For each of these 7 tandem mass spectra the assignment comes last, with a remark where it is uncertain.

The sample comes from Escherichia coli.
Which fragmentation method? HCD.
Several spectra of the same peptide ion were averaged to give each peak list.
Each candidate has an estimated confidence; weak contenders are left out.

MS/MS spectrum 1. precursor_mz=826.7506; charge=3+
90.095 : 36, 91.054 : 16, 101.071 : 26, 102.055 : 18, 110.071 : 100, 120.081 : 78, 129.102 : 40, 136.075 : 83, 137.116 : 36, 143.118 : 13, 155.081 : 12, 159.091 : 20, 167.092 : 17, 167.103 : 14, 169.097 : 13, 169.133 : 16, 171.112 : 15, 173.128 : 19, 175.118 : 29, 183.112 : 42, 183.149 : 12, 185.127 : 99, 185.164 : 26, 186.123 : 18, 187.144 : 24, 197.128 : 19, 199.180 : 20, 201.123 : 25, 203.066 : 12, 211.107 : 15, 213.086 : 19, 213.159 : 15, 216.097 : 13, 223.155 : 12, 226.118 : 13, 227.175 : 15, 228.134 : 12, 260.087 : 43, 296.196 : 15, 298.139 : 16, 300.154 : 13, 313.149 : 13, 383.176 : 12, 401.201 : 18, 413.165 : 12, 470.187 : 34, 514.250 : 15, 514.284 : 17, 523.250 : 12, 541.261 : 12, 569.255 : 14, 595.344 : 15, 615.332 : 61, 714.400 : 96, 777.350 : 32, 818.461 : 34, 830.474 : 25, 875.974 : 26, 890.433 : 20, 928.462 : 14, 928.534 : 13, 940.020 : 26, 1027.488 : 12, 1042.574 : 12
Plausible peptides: {"QVSDGVAHIHASFNNTIVTITDR(-nh3)": "60%"}
Peaks accounted for:
90.095 : 36 (unknown), 91.054 : 16 (unknown), 101.071 : 26 (a1), 102.055 : 18 (unknown), 110.071 : 100 (immonium H), 120.081 : 78 (immonium F), 129.102 : 40 (unknown), 136.075 : 83 (unknown), 137.116 : 36 (unknown), 143.118 : 13 (unknown), 155.081 : 12 (unknown), 159.091 : 20 (unknown), 167.092 : 17 (unknown), 167.103 : 14 (unknown), 169.097 : 13 (unknown), 169.133 : 16 (unknown), 171.112 : 15 (unknown), 173.128 : 19 (unknown), 175.118 : 29 (unknown), 183.112 : 42 (unknown), 183.149 : 12 (unknown), 185.127 : 99 (unknown), 185.164 : 26 (unknown), 186.123 : 18 (unknown), 187.144 : 24 (unknown), 197.128 : 19 (unknown), 199.180 : 20 (unknown), 201.123 : 25 (unknown), 203.066 : 12 (unknown), 211.107 : 15 (b2-NH3), 213.086 : 19 (unknown), 213.159 : 15 (unknown), 216.097 : 13 (unknown), 223.155 : 12 (unknown), 226.118 : 13 (unknown), 227.175 : 15 (unknown), 228.134 : 12 (b2), 260.087 : 43 (int SDG), 296.196 : 15 (unknown), 298.139 : 16 (b3-NH3), 300.154 : 13 (unknown), 313.149 : 13 (unknown), 383.176 : 12 (unknown), 401.201 : 18 (unknown), 413.165 : 12 (b4-NH3), 470.187 : 34 (b5-NH3), 514.250 : 15 (b10-NH3++), 514.284 : 17 (unknown), 523.250 : 12 (unknown), 541.261 : 12 (unknown), 569.255 : 14 (b6-NH3), 595.344 : 15 (unknown), 615.332 : 61 (unknown), 714.400 : 96 (unknown), 777.350 : 32 (b8-NH3), 818.461 : 34 (unknown), 830.474 : 25 (unknown), 875.974 : 26 (unknown), 890.433 : 20 (b9-NH3), 928.462 : 14 (unknown), 928.534 : 13 (unknown), 940.020 : 26 (unknown), 1027.488 : 12 (b10-NH3), 1042.574 : 12 (unknown)

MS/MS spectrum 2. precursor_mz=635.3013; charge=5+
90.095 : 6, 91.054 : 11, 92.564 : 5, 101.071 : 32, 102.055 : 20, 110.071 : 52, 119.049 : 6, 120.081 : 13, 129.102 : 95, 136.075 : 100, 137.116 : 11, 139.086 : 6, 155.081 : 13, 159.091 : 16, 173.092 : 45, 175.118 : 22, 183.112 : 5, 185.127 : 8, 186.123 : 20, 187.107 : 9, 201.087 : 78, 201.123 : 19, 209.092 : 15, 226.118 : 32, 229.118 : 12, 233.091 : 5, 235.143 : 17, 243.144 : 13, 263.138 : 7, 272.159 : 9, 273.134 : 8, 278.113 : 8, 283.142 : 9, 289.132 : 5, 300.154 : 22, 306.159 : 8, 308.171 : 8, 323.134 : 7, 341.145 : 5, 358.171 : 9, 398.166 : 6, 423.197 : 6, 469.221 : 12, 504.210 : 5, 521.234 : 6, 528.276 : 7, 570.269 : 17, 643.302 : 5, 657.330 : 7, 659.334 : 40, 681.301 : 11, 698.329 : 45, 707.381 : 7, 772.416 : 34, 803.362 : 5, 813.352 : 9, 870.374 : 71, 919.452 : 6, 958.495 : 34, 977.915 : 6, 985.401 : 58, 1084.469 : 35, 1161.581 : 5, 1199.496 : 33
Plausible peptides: {"LDLYGKVDGLHYFSDNK(+8)DVDGDQTYMR": "90%"}
Peaks accounted for:
90.095 : 6 (unknown), 91.054 : 11 (unknown), 92.564 : 5 (unknown), 101.071 : 32 (immonium Q), 102.055 : 20 (unknown), 110.071 : 52 (immonium H), 119.049 : 6 (unknown), 120.081 : 13 (immonium F), 129.102 : 95 (unknown), 136.075 : 100 (immonium Y), 137.116 : 11 (unknown), 139.086 : 6 (unknown), 155.081 : 13 (unknown), 159.091 : 16 (unknown), 173.092 : 45 (unknown), 175.118 : 22 (y1), 183.112 : 5 (unknown), 185.127 : 8 (unknown), 186.123 : 20 (int GK), 187.107 : 9 (unknown), 201.087 : 78 (unknown), 201.123 : 19 (a2), 209.092 : 15 (unknown), 226.118 : 32 (unknown), 229.118 : 12 (b2), 233.091 : 5 (unknown), 235.143 : 17 (unknown), 243.144 : 13 (unknown), 263.138 : 7 (unknown), 272.159 : 9 (unknown), 273.134 : 8 (unknown), 278.113 : 8 (unknown), 283.142 : 9 (unknown), 289.132 : 5 (y2-NH3), 300.154 : 22 (unknown), 306.159 : 8 (y2), 308.171 : 8 (int GLH), 323.134 : 7 (unknown), 341.145 : 5 (unknown), 358.171 : 9 (unknown), 398.166 : 6 (int YFS), 423.197 : 6 (int DGLH), 469.221 : 12 (y3), 504.210 : 5 (unknown), 521.234 : 6 (unknown), 528.276 : 7 (unknown), 570.269 : 17 (y4), 643.302 : 5 (unknown), 657.330 : 7 (unknown), 659.334 : 40 (unknown), 681.301 : 11 (y5-NH3), 698.329 : 45 (y5), 707.381 : 7 (unknown), 772.416 : 34 (b7-NH3), 803.362 : 5 (unknown), 813.352 : 9 (y6), 870.374 : 71 (y7), 919.452 : 6 (unknown), 958.495 : 34 (unknown), 977.915 : 6 (unknown), 985.401 : 58 (y8), 1084.469 : 35 (y9), 1161.581 : 5 (unknown), 1199.496 : 33 (y10)

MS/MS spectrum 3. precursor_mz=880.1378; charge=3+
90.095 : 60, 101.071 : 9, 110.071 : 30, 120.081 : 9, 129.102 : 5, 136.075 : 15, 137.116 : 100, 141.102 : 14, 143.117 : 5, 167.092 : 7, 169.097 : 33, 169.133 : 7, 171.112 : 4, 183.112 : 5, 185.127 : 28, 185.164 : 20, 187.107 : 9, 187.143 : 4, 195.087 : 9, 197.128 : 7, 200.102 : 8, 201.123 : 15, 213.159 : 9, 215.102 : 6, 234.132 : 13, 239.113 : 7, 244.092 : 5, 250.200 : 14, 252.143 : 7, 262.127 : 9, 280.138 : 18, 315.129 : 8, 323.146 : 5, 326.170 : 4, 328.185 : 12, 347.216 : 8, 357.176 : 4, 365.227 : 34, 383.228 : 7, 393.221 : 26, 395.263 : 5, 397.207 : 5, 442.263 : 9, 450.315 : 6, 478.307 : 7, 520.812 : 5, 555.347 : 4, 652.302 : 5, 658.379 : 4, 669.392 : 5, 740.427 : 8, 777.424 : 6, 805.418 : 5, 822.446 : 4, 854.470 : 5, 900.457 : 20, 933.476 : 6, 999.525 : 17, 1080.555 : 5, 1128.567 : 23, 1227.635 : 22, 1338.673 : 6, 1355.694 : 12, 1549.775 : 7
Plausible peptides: {"LK(+8)DLPAITLDGHQVEVC(cm)ANIGTVR(+10)": "90%"}
Peaks accounted for:
90.095 : 60 (unknown), 101.071 : 9 (immonium Q), 110.071 : 30 (immonium H), 120.081 : 9 (unknown), 129.102 : 5 (unknown), 136.075 : 15 (unknown), 137.116 : 100 (unknown), 141.102 : 14 (unknown), 143.117 : 5 (unknown), 167.092 : 7 (unknown), 169.097 : 33 (unknown), 169.133 : 7 (unknown), 171.112 : 4 (unknown), 183.112 : 5 (unknown), 185.127 : 28 (y1), 185.164 : 20 (unknown), 187.107 : 9 (unknown), 187.143 : 4 (unknown), 195.087 : 9 (unknown), 197.128 : 7 (unknown), 200.102 : 8 (unknown), 201.123 : 15 (unknown), 213.159 : 9 (unknown), 215.102 : 6 (unknown), 234.132 : 13 (unknown), 239.113 : 7 (unknown), 244.092 : 5 (unknown), 250.200 : 14 (b2), 252.143 : 7 (unknown), 262.127 : 9 (unknown), 280.138 : 18 (unknown), 315.129 : 8 (unknown), 323.146 : 5 (int GHQ), 326.170 : 4 (int DLP), 328.185 : 12 (int VEV), 347.216 : 8 (b3-H2O), 357.176 : 4 (int QVE), 365.227 : 34 (b3), 383.228 : 7 (int PAIT), 393.221 : 26 (unknown), 395.263 : 5 (int LPAI), 397.207 : 5 (int DLPA), 442.263 : 9 (y4), 450.315 : 6 (a4), 478.307 : 7 (b4), 520.812 : 5 (unknown), 555.347 : 4 (y5), 652.302 : 5 (unknown), 658.379 : 4 (unknown), 669.392 : 5 (y6), 740.427 : 8 (y7), 777.424 : 6 (unknown), 805.418 : 5 (unknown), 822.446 : 4 (unknown), 854.470 : 5 (unknown), 900.457 : 20 (unknown), 933.476 : 6 (unknown), 999.525 : 17 (unknown), 1080.555 : 5 (unknown), 1128.567 : 23 (unknown), 1227.635 : 22 (b23++), 1338.673 : 6 (y12-H2O), 1355.694 : 12 (unknown), 1549.775 : 7 (unknown)

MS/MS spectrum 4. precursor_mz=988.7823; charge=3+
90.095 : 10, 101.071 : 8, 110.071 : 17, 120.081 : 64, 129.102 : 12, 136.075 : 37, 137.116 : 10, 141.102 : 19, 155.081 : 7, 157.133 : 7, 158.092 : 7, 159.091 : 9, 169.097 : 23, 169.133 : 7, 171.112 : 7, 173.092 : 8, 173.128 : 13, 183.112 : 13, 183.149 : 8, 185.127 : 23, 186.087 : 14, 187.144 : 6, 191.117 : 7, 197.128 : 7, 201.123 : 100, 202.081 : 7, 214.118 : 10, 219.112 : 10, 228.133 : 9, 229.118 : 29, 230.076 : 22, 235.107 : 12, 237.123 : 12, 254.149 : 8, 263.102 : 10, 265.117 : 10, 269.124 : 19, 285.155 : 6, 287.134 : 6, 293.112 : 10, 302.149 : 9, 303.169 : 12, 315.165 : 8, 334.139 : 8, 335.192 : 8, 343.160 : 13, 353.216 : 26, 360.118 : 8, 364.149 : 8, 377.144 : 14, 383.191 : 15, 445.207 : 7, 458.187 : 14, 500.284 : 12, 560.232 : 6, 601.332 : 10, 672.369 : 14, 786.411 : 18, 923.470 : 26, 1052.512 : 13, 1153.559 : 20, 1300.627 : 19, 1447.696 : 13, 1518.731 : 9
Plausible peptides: {"DLNDFATVNATYEAF(deam)FTEHNATFPAR(cit)": "25%", "DLNDFATVN(deam)ATYEAF(deam)FTEHNATFPAR": "20%", "DLNDFATVNATYEAF(deam)FTEHN(deam)ATFPAR": "15%"}
Peaks accounted for under the best match:
90.095 : 10 (unknown), 101.071 : 8 (unknown), 110.071 : 17 (immonium H), 120.081 : 64 (immonium F), 129.102 : 12 (unknown), 136.075 : 37 (immonium Y), 137.116 : 10 (unknown), 141.102 : 19 (unknown), 155.081 : 7 (unknown), 157.133 : 7 (unknown), 158.092 : 7 (y1-H2O), 159.091 : 9 (unknown), 169.097 : 23 (unknown), 169.133 : 7 (unknown), 171.112 : 7 (unknown), 173.092 : 8 (unknown), 173.128 : 13 (unknown), 183.112 : 13 (unknown), 183.149 : 8 (unknown), 185.127 : 23 (unknown), 186.087 : 14 (unknown), 187.144 : 6 (unknown), 191.117 : 7 (unknown), 197.128 : 7 (unknown), 201.123 : 100 (a2), 202.081 : 7 (unknown), 214.118 : 10 (unknown), 219.112 : 10 (unknown), 228.133 : 9 (unknown), 229.118 : 29 (b2), 230.076 : 22 (unknown), 235.107 : 12 (unknown), 237.123 : 12 (unknown), 254.149 : 8 (unknown), 263.102 : 10 (unknown), 265.117 : 10 (unknown), 269.124 : 19 (int NAT-H2O), 285.155 : 6 (int VNA), 287.134 : 6 (int NAT), 293.112 : 10 (unknown), 302.149 : 9 (unknown), 303.169 : 12 (unknown), 315.165 : 8 (a3), 334.139 : 8 (int DFA), 335.192 : 8 (unknown), 343.160 : 13 (b3), 353.216 : 26 (unknown), 360.118 : 8 (unknown), 364.149 : 8 (int YEA), 377.144 : 14 (int NDF), 383.191 : 15 (unknown), 445.207 : 7 (unknown), 458.187 : 14 (b4), 500.284 : 12 (unknown), 560.232 : 6 (unknown), 601.332 : 10 (unknown), 672.369 : 14 (unknown), 786.411 : 18 (unknown), 923.470 : 26 (unknown), 1052.512 : 13 (unknown), 1153.559 : 20 (unknown), 1300.627 : 19 (unknown), 1447.696 : 13 (unknown), 1518.731 : 9 (unknown)

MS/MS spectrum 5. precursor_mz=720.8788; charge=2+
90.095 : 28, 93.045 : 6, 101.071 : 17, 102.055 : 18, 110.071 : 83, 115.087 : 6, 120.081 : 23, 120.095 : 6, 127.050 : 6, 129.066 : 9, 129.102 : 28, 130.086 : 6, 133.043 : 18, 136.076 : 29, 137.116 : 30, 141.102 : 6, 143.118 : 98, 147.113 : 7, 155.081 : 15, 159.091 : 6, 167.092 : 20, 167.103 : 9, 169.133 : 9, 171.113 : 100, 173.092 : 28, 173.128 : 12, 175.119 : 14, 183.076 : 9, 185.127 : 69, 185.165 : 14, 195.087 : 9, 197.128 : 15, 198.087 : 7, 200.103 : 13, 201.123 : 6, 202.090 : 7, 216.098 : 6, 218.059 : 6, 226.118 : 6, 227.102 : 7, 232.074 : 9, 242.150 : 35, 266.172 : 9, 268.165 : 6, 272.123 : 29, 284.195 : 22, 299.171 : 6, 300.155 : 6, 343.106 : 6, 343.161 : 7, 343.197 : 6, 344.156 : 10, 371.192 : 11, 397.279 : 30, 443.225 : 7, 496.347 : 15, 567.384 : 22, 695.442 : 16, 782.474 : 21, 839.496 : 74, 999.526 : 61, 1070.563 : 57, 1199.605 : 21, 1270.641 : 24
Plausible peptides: {"AVAEAC(cam)GSQAVIVR(+10)": "99%"}
Peaks accounted for:
90.095 : 28 (unknown), 93.045 : 6 (unknown), 101.071 : 17 (immonium Q), 102.055 : 18 (immonium E), 110.071 : 83 (unknown), 115.087 : 6 (unknown), 120.081 : 23 (unknown), 120.095 : 6 (unknown), 127.050 : 6 (unknown), 129.066 : 9 (unknown), 129.102 : 28 (unknown), 130.086 : 6 (unknown), 133.043 : 18 (immonium C(cam)), 136.076 : 29 (unknown), 137.116 : 30 (unknown), 141.102 : 6 (unknown), 143.118 : 98 (a2), 147.113 : 7 (unknown), 155.081 : 15 (unknown), 159.091 : 6 (unknown), 167.092 : 20 (unknown), 167.103 : 9 (unknown), 169.133 : 9 (unknown), 171.113 : 100 (b2), 173.092 : 28 (unknown), 173.128 : 12 (unknown), 175.119 : 14 (unknown), 183.076 : 9 (unknown), 185.127 : 69 (y1), 185.165 : 14 (unknown), 195.087 : 9 (unknown), 197.128 : 15 (unknown), 198.087 : 7 (int SQ-H2O), 200.103 : 13 (int QA), 201.123 : 6 (unknown), 202.090 : 7 (unknown), 216.098 : 6 (int SQ), 218.059 : 6 (int C(cam)G), 226.118 : 6 (unknown), 227.102 : 7 (unknown), 232.074 : 9 (int AC(cam)), 242.150 : 35 (b3), 266.172 : 9 (unknown), 268.165 : 6 (unknown), 272.123 : 29 (int AEA), 284.195 : 22 (y2), 299.171 : 6 (int QAV), 300.155 : 6 (int VAE), 343.106 : 6 (unknown), 343.161 : 7 (unknown), 343.197 : 6 (a4), 344.156 : 10 (int GSQA), 371.192 : 11 (b4), 397.279 : 30 (y3), 443.225 : 7 (unknown), 496.347 : 15 (y4), 567.384 : 22 (y5), 695.442 : 16 (y6), 782.474 : 21 (y7), 839.496 : 74 (y8), 999.526 : 61 (y9), 1070.563 : 57 (y10), 1199.605 : 21 (y11), 1270.641 : 24 (y12)

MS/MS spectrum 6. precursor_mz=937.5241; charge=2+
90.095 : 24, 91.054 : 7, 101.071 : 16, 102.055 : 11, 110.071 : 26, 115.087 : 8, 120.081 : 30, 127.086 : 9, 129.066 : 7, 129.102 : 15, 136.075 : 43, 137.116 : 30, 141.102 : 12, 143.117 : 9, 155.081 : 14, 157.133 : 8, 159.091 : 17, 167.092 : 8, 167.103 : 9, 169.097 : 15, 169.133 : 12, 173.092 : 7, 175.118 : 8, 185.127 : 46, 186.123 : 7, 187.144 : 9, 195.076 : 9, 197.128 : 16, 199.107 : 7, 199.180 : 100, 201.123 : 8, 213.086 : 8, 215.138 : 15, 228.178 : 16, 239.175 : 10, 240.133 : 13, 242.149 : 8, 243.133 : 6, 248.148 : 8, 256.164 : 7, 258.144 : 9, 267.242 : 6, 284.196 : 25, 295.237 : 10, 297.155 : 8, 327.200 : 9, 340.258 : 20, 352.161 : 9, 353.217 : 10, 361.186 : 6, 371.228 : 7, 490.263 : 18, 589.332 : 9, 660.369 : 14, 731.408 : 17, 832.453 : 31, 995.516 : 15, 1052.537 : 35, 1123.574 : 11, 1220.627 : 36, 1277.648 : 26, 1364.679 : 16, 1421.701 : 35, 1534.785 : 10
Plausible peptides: {"LLILGSGPAGYTAAVYAAR(+10)": "99%"}
Peaks accounted for:
90.095 : 24 (unknown), 91.054 : 7 (unknown), 101.071 : 16 (int AG-CO), 102.055 : 11 (unknown), 110.071 : 26 (unknown), 115.087 : 8 (unknown), 120.081 : 30 (unknown), 127.086 : 9 (int GP-CO), 129.066 : 7 (int AG), 129.102 : 15 (unknown), 136.075 : 43 (immonium Y), 137.116 : 30 (unknown), 141.102 : 12 (int PA-CO), 143.117 : 9 (unknown), 155.081 : 14 (int GP), 157.133 : 8 (unknown), 159.091 : 17 (unknown), 167.092 : 8 (unknown), 167.103 : 9 (unknown), 169.097 : 15 (int PA), 169.133 : 12 (unknown), 173.092 : 7 (int TA), 175.118 : 8 (unknown), 185.127 : 46 (y1), 186.123 : 7 (unknown), 187.144 : 9 (unknown), 195.076 : 9 (unknown), 197.128 : 16 (unknown), 199.107 : 7 (unknown), 199.180 : 100 (a2), 201.123 : 8 (unknown), 213.086 : 8 (unknown), 215.138 : 15 (unknown), 228.178 : 16 (unknown), 239.175 : 10 (unknown), 240.133 : 13 (int LGS-H2O), 242.149 : 8 (int AAV), 243.133 : 6 (unknown), 248.148 : 8 (unknown), 256.164 : 7 (y2), 258.144 : 9 (int LGS), 267.242 : 6 (unknown), 284.196 : 25 (int ILG), 295.237 : 10 (unknown), 297.155 : 8 (unknown), 327.200 : 9 (y3), 340.258 : 20 (b3), 352.161 : 9 (unknown), 353.217 : 10 (unknown), 361.186 : 6 (unknown), 371.228 : 7 (int ILGS), 490.263 : 18 (y4), 589.332 : 9 (y5), 660.369 : 14 (y6), 731.408 : 17 (y7), 832.453 : 31 (y8), 995.516 : 15 (y9), 1052.537 : 35 (y10), 1123.574 : 11 (y11), 1220.627 : 36 (y12), 1277.648 : 26 (y13), 1364.679 : 16 (y14), 1421.701 : 35 (y15), 1534.785 : 10 (y16)

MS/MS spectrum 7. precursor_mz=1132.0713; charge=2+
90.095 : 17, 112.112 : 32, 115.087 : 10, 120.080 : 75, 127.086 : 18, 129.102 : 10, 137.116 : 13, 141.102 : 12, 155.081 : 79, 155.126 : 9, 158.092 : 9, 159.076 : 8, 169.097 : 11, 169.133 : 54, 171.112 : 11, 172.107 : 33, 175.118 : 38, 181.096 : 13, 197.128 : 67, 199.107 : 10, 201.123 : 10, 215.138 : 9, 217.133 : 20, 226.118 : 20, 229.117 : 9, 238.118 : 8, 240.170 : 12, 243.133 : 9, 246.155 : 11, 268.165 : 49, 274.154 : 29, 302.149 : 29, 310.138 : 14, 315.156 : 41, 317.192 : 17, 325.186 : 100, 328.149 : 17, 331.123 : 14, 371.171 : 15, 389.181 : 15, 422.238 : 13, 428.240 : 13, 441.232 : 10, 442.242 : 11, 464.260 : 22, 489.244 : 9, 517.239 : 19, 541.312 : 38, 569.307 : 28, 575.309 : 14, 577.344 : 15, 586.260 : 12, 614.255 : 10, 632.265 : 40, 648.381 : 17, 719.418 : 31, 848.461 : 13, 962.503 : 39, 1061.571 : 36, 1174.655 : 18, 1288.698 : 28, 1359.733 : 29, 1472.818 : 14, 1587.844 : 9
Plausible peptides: {"GTPGF(deam)SGADLANLVNEAALFAAR": "99%"}
Peaks accounted for:
90.095 : 17 (unknown), 112.112 : 32 (unknown), 115.087 : 10 (unknown), 120.080 : 75 (immonium F), 127.086 : 18 (unknown), 129.102 : 10 (unknown), 137.116 : 13 (unknown), 141.102 : 12 (unknown), 155.081 : 79 (unknown), 155.126 : 9 (unknown), 158.092 : 9 (y1-NH3), 159.076 : 8 (b2), 169.097 : 11 (unknown), 169.133 : 54 (unknown), 171.112 : 11 (unknown), 172.107 : 33 (unknown), 175.118 : 38 (y1), 181.096 : 13 (unknown), 197.128 : 67 (unknown), 199.107 : 10 (unknown), 201.123 : 10 (unknown), 215.138 : 9 (unknown), 217.133 : 20 (unknown), 226.118 : 20 (unknown), 229.117 : 9 (unknown), 238.118 : 8 (b3-H2O), 240.170 : 12 (unknown), 243.133 : 9 (unknown), 246.155 : 11 (y2), 268.165 : 49 (unknown), 274.154 : 29 (unknown), 302.149 : 29 (unknown), 310.138 : 14 (unknown), 315.156 : 41 (unknown), 317.192 : 17 (y3), 325.186 : 100 (unknown), 328.149 : 17 (unknown), 331.123 : 14 (int SGAD), 371.171 : 15 (unknown), 389.181 : 15 (unknown), 422.238 : 13 (unknown), 428.240 : 13 (unknown), 441.232 : 10 (unknown), 442.242 : 11 (unknown), 464.260 : 22 (y4), 489.244 : 9 (unknown), 517.239 : 19 (unknown), 541.312 : 38 (unknown), 569.307 : 28 (unknown), 575.309 : 14 (unknown), 577.344 : 15 (y5), 586.260 : 12 (unknown), 614.255 : 10 (unknown), 632.265 : 40 (unknown), 648.381 : 17 (y6), 719.418 : 31 (y7), 848.461 : 13 (y8), 962.503 : 39 (y9), 1061.571 : 36 (y10), 1174.655 : 18 (y11), 1288.698 : 28 (y12), 1359.733 : 29 (y13), 1472.818 : 14 (y14), 1587.844 : 9 (y15)